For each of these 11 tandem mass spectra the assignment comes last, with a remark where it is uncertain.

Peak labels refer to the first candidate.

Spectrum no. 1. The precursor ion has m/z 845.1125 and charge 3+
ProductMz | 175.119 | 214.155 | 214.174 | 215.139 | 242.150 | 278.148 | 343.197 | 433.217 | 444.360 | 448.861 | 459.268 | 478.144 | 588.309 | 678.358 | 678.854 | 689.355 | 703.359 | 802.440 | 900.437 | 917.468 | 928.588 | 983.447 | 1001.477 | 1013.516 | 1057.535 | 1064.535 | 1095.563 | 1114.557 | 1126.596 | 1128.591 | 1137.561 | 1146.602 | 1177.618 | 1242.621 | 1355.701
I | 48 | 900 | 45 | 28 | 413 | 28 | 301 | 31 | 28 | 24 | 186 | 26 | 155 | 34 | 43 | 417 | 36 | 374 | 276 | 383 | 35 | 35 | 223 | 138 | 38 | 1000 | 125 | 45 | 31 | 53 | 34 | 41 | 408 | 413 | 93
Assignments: no ion series assigned
Best candidate: none found

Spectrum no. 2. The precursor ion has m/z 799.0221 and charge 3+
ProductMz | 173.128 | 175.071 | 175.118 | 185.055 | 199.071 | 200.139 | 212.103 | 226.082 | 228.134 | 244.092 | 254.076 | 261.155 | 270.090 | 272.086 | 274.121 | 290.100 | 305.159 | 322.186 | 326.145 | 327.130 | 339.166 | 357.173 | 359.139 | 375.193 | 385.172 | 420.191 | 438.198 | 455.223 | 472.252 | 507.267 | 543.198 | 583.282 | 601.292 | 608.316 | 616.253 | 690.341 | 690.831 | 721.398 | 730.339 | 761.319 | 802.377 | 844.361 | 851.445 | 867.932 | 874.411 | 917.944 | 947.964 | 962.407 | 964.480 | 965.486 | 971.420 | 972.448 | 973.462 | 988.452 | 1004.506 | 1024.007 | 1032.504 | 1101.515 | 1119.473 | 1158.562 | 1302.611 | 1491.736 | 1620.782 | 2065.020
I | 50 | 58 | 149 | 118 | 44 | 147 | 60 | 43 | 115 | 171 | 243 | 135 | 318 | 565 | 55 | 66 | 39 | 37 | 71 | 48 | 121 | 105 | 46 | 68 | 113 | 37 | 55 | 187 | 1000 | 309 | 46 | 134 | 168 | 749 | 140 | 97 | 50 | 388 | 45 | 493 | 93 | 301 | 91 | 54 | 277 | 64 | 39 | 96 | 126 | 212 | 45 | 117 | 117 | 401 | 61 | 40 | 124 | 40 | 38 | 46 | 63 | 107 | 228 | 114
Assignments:
* 175.071 = int. SS
* 185.055 = b_2
* 200.139 = int. LN-CO
* 212.103 = int. PN
* 228.134 = int. LN
* 244.092 = a_3
* 254.076 = b_3-H2O
* 261.155 = y_2
* 272.086 = b_3
* 274.121 = int. LC[Carbamidomethyl]
* 326.145 = int. PNN
* 375.193 = y_3
* 385.172 = b_4
* 455.223 = y_4-NH3
* 472.252 = y_4
* 583.282 = y_5-H2O
* 601.292 = y_5
* 761.319 = y_6
* 874.411 = y_7
* 962.407 = b_17 2+
* 971.420 = y_8-NH3
* 988.452 = y_8
* 1158.562 = y_10
* 1302.611 = y_12
Best candidate: D[Dehydrated]SSLC[Carbamidomethyl]KLC[Carbamidomethyl]M[Oxidation]GSGLNLC[Carbamidomethyl]EPNNK (50%); else DS[Dehydrated]SLC[Carbamidomethyl]KLC[Carbamidomethyl]M[Oxidation]GSGLNLC[Carbamidomethyl]EPNNK (20%); else DSS[Dehydrated]LC[Carbamidomethyl]KLC[Carbamidomethyl]M[Oxidation]GSGLNLC[Carbamidomethyl]EPNNK (10%)

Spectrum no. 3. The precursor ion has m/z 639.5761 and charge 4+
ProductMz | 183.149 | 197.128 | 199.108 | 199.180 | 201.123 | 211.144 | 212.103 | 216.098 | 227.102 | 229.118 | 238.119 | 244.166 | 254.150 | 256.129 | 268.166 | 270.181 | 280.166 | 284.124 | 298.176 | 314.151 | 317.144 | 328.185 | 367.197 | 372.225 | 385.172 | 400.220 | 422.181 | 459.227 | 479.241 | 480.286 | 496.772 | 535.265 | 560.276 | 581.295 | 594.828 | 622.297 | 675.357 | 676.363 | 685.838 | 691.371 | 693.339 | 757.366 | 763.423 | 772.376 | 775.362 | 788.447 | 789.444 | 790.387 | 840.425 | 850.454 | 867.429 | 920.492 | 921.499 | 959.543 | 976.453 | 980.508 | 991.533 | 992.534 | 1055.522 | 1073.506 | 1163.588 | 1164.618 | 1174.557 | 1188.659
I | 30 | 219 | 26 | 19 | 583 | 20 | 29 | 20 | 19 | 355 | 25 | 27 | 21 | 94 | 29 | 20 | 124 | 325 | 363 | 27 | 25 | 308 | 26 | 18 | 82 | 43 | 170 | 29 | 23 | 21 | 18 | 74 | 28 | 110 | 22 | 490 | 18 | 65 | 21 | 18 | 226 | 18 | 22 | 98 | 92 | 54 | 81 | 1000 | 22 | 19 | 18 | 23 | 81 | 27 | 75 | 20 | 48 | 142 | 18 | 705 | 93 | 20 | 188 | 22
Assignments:
* 201.123 = a_2
* 229.118 = b_2
* 280.166 = int. PVT-H2O
* 298.176 = int. PVT
* 317.144 = int. GTSA
* 328.185 = b_3
* 400.220 = int. TQAV
* 422.181 = y_3
* 459.227 = b_4
* 535.265 = y_4
* 560.276 = b_5
* 622.297 = y_5
* 693.339 = y_6
* 840.425 = b_8-H2O
* 1163.588 = y_22 2+
Best candidate: DIVMTQAVFSNPVTLGTSASISC[Carbamidomethyl]R with an M+1 precursor (90%)

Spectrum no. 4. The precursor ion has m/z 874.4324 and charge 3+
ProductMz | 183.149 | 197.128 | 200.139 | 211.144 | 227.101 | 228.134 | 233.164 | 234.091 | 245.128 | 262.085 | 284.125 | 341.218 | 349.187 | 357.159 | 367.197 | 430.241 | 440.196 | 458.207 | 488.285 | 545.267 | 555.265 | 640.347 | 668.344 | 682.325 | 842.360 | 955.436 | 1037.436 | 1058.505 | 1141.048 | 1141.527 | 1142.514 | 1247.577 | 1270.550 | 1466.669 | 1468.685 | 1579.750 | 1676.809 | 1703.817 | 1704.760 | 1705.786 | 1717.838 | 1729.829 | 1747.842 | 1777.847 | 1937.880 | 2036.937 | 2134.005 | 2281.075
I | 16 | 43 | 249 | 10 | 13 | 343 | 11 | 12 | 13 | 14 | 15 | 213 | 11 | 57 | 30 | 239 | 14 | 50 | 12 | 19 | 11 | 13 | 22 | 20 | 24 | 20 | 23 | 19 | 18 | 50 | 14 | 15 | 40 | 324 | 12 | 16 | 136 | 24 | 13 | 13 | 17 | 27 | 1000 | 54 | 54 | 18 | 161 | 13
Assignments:
* 183.149 = int. PL-CO
* 197.128 = int. PV
* 200.139 = a_2
* 211.144 = int. PL
* 228.134 = b_2
* 234.091 = int. C[Carbamidomethyl]T-CO
* 245.128 = y_2-NH3
* 262.085 = int. C[Carbamidomethyl]T
* 284.125 = int. DPA
* 341.218 = b_3
* 357.159 = int. PVC[Carbamidomethyl]
* 430.241 = y_4
* 458.207 = int. PVC[Carbamidomethyl]T
* 488.285 = b_4
* 545.267 = y_5
* 668.344 = int. PVC[Carbamidomethyl]TPL
* 682.325 = y_6
* 842.360 = y_7
* 955.436 = y_8
* 1058.505 = y_19-H2O 2+
* 1141.048 = y_20 2+
* 1270.550 = y_11
* 1466.669 = y_13
* 1579.750 = y_14
* 1676.809 = y_15
* 1777.847 = y_16
* 1937.880 = y_17
* 2036.937 = y_18
* 2134.005 = y_19
* 2281.075 = y_20
Best candidate: [Carbamidomethyl]-GLLFPVC[Carbamidomethyl]TPLPVEGELC[Carbamidomethyl]HDPASR (65%)

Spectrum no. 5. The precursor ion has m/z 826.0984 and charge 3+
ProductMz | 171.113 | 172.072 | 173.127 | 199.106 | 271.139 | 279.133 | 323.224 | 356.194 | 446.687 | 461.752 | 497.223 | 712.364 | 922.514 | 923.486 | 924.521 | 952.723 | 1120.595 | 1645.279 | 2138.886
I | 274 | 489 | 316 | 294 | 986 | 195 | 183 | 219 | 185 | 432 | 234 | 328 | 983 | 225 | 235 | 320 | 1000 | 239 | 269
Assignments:
* 171.113 = int. GL
* 172.072 = b_2
* 199.106 = int. PT
* 271.139 = b_3
* 461.752 = y_7 2+
* 712.364 = y_5
* 922.514 = y_7
* 1120.595 = y_9
Best candidate: GNVLSLEC[Carbamidomethyl]IAEGLPTPIIYW[Dioxidation]AK (35%)

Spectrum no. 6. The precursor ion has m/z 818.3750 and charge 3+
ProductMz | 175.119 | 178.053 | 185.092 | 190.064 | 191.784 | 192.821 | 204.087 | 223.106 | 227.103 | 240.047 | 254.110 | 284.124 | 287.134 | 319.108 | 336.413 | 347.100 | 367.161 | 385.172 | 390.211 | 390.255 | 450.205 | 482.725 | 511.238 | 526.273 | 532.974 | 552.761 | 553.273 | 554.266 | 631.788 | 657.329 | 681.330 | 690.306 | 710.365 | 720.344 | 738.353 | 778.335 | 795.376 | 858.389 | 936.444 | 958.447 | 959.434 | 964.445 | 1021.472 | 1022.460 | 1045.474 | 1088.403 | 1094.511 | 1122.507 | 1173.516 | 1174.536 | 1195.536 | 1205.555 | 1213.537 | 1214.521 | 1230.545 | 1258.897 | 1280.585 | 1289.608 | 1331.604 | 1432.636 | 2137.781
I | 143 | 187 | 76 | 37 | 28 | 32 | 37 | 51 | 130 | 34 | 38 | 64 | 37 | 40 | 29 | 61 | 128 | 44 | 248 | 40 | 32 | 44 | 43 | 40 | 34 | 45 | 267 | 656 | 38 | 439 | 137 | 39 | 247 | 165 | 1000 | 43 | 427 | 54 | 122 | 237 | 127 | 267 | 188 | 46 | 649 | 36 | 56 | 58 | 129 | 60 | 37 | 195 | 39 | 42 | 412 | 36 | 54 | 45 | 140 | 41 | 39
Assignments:
* 175.119 = y_1
* 185.092 = int. PS
* 227.103 = int. EP
* 284.124 = int. GEP
* 287.134 = int. TGQ
* 385.172 = int. PEGT
* 390.211 = y_3
* 482.725 = b_9 2+
* 511.238 = b_10 2+
* 526.273 = a_5
* 552.761 = b_11-H2O 2+
* 553.273 = y_4
* 554.266 = b_5
* 631.788 = b_13-H2O 2+
* 681.330 = y_5
* 720.344 = b_7-H2O
* 738.353 = b_7
* 778.335 = y_6-NH3
* 795.376 = y_6
* 858.389 = y_15 2+
* 958.447 = y_7
* 964.445 = b_9
* 1021.472 = b_10
* 1045.474 = y_8
* 1122.507 = b_11
* 1173.516 = y_9
* 1205.555 = b_12-H2O
* 1213.537 = y_10-NH3
* 1230.545 = y_10
* 1280.585 = b_13
* 1331.604 = y_11
* 1432.636 = y_12
Best candidate: [Carbamidomethyl]-RPGGEPSPEGTTGQSYNQYSQR (55%); else RPGGE[Carbamidomethyl]PSPEGTTGQSYNQYSQR (15%)

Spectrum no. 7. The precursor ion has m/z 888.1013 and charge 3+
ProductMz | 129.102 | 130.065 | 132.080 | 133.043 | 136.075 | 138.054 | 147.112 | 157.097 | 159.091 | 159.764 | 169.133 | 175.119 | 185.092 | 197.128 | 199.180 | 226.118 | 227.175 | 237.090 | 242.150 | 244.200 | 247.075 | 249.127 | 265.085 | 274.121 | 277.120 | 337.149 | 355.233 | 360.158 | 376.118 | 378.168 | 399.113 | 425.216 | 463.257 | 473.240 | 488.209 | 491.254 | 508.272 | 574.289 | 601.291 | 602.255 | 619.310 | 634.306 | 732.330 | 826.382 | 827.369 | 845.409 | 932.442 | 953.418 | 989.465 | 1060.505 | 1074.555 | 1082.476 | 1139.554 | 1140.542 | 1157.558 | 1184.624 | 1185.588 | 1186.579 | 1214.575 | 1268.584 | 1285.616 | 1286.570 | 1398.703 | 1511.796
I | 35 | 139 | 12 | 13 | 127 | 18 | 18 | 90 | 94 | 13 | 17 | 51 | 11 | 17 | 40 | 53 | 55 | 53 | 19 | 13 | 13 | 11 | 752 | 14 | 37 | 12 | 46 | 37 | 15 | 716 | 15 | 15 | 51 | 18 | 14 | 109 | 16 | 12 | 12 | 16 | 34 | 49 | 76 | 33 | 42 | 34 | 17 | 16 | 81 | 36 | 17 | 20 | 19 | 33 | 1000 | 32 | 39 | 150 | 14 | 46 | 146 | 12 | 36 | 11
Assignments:
* 133.043 = imm C(cam)
* 136.075 = imm Y
* 175.119 = y_1
* 226.118 = b_2-NH3
* 355.233 = int. LLQ
* 425.216 = y_3
* 634.306 = y_12-H2O 2+
* 732.330 = y_6
* 845.409 = y_7
* 932.442 = y_8
* 989.465 = y_9
* 1060.505 = y_10
* 1139.554 = y_11-H2O
* 1140.542 = y_11-NH3
* 1157.558 = y_11
* 1268.584 = y_12-NH3
* 1285.616 = y_12
* 1398.703 = y_13
* 1511.796 = y_14
Best candidate: KNQC[Carbamidomethyl]ETRTMLLQPAGSLGSYSYR with an M+2 precursor (75%); else KN[Deamidated]QC[Carbamidomethyl]ETRTMLLQPAGSLGSYSYR with an M+1 precursor (15%); else KNQ[Deamidated]C[Carbamidomethyl]ETRTMLLQPAGSLGSYSYR with an M+1 precursor (5%)

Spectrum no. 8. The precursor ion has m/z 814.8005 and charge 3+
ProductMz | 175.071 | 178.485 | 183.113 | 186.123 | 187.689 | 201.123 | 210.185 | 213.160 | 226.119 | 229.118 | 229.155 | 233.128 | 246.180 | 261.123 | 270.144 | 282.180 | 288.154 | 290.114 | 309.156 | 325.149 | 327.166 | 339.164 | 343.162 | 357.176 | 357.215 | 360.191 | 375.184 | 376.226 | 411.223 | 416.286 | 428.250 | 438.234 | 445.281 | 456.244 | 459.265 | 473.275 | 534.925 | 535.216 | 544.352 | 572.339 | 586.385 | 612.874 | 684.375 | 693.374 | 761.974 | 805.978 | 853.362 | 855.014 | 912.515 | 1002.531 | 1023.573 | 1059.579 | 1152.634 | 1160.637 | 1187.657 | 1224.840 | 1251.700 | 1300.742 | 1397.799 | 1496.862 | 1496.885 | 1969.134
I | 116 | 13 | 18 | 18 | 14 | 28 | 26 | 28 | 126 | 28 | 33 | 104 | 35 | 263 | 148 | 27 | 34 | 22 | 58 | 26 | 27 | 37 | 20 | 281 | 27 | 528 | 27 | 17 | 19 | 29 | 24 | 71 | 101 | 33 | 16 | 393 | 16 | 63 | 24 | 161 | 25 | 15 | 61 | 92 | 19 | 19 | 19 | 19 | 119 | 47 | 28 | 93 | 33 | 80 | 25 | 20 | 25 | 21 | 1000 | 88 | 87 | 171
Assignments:
* 175.071 = b_2
* 183.113 = int. SL-H2O
* 201.123 = int. SL
* 213.160 = int. VI
* 229.118 = int. EV
* 229.155 = y_2-NH3
* 233.128 = int. PY-CO
* 246.180 = y_2
* 261.123 = int. PY
* 270.144 = b_3-H2O
* 288.154 = b_3
* 357.176 = b_4-H2O
* 357.215 = y_3-H2O
* 360.191 = int. VPY
* 375.184 = b_4
* 456.244 = b_5-H2O
* 473.275 = int. PYVI
* 572.339 = int. PYVIV
* 855.014 = y_15 2+
* 1002.531 = y_9
* 1187.657 = y_10
* 1300.742 = y_11
* 1397.799 = y_12
* 1496.862 = y_13
Best candidate: SSLSVPYVIVPLK[Carbamidomethyl]TGLQEVEVK (45%); else SSLSVPYVIVPLKTGLQE[Carbamidomethyl]VEVK (20%); else SSLSVPYVIVPLKTGLQEVE[Carbamidomethyl]VK (5%)

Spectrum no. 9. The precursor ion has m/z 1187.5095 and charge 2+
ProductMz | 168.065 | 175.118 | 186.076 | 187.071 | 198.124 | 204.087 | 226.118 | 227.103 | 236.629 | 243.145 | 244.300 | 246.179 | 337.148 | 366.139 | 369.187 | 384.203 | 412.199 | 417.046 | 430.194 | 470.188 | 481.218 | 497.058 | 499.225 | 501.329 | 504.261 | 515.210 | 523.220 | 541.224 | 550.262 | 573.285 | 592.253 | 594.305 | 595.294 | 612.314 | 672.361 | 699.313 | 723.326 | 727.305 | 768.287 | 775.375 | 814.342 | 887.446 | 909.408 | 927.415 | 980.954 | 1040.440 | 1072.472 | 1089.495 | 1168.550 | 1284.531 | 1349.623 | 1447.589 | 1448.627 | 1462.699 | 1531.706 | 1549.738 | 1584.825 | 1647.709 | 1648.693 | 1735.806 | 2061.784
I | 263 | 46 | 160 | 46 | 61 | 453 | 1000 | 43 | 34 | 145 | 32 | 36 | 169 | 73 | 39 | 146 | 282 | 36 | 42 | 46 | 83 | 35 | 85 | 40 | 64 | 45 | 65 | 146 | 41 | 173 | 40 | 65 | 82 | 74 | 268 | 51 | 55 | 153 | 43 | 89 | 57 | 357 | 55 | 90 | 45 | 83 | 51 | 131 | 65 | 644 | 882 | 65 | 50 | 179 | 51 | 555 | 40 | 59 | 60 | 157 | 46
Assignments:
* 187.071 = b_2
* 198.124 = int. PQ-CO
* 226.118 = int. PQ
* 227.103 = int. EP
* 246.179 = y_2
* 412.199 = int. PQW
* 430.194 = int. DSQV
* 470.188 = int. DEPQ
* 499.225 = int. PQWS
* 504.261 = y_4
* 515.210 = int. PSDSQ
* 523.220 = b_5-H2O
* 541.224 = b_5
* 550.262 = int. WSLY
* 573.285 = y_5-H3PO4
* 612.314 = int. PQWSL
* 672.361 = y_6-H3PO4
* 727.305 = b_6
* 775.375 = y_14-H3PO4 2+
* 814.342 = b_7
* 887.446 = y_8-H3PO4
* 909.408 = b_8-H2O
* 927.415 = b_8
* 980.954 = y_17-H3PO4 2+
* 1072.472 = b_9-H2O
* 1089.495 = y_10-H3PO4
* 1284.531 = y_11
* 1349.623 = y_12-H3PO4
* 1447.589 = y_12
* 1462.699 = y_13-H3PO4
* 1549.738 = y_14-H3PO4
* 1647.709 = y_14
* 1735.806 = y_15-H3PO4
Best candidate: ADEPQWSLYPSDSQVS[Phospho]EEVK (98%)

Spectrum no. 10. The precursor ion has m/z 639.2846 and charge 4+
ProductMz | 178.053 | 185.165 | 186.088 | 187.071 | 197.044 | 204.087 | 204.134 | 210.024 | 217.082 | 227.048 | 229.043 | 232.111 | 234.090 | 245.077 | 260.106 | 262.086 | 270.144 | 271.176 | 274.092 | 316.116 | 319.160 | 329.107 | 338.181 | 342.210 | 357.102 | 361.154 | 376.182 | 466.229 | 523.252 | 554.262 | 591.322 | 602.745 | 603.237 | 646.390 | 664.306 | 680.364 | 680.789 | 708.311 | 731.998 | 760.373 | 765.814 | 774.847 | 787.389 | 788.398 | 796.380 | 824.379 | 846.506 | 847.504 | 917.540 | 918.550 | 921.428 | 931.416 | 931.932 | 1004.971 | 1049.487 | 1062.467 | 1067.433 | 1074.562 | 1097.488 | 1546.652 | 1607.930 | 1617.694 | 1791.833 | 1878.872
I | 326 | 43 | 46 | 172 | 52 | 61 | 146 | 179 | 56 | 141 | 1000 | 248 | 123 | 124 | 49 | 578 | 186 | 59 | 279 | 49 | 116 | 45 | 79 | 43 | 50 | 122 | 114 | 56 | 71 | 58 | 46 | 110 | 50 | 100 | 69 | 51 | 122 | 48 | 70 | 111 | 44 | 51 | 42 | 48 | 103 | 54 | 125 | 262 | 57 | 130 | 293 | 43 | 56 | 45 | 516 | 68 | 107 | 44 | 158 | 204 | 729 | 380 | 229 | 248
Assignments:
* 234.090 = a_2
* 262.086 = b_2
* 316.116 = int. ADE
* 319.160 = y_3
* 361.154 = b_3
* 466.229 = y_4
* 680.364 = y_6
* 708.311 = y_18 3+
* 731.998 = y_19 3+
* 796.380 = y_13 2+
* 931.416 = y_16-NH3 2+
* 1074.562 = y_9
* 1097.488 = y_19 2+
* 1791.833 = y_15
* 1878.872 = y_16
Best candidate: TC[Carbamidomethyl]VADESAENC[Carbamidomethyl]DKSLH[Carbamidomethyl]TLFGDK (25%); else TC[Carbamidomethyl]VADESAENC[Carbamidomethyl]DKSLHTLFGDK[Carbamidomethyl] (10%)

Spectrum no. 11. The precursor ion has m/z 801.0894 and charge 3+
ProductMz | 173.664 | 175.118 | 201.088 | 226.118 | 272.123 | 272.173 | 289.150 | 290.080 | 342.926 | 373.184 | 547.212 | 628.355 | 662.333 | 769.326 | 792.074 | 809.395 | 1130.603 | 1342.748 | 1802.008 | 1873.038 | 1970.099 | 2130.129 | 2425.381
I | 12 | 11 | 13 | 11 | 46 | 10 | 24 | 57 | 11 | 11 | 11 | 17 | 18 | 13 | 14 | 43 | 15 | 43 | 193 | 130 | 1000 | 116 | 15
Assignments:
* 175.118 = y_1
* 201.088 = int. AE
* 226.118 = int. PAG
* 272.123 = b_3
* 290.080 = int. EC[Carbamidomethyl]
* 373.184 = int. PAGF
* 628.355 = int. PAGFVR
* 809.395 = y_7
* 1342.748 = y_12
* 1802.008 = y_16
* 1873.038 = y_17
* 1970.099 = y_18
* 2130.129 = y_19
Best candidate: AAEC[Carbamidomethyl]PAGFVRPPLIIFSVD[Dehydrated]GFR (25%); else AAEC[Carbamidomethyl]PAGFVRPPLIIFS[Dehydrated]VDGFR (10%)

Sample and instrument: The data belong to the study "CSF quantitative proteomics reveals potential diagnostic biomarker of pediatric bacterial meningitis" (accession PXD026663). The sample comes from Homo sapiens. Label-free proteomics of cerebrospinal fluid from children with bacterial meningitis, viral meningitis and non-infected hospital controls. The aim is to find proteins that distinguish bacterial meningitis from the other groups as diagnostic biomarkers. Enzyme used for proteolysis: trypsin. The instrument in this experiment was Q Exactive. Where isotope peaks gave a fragment's charge, it was converted to its singly charged m/z.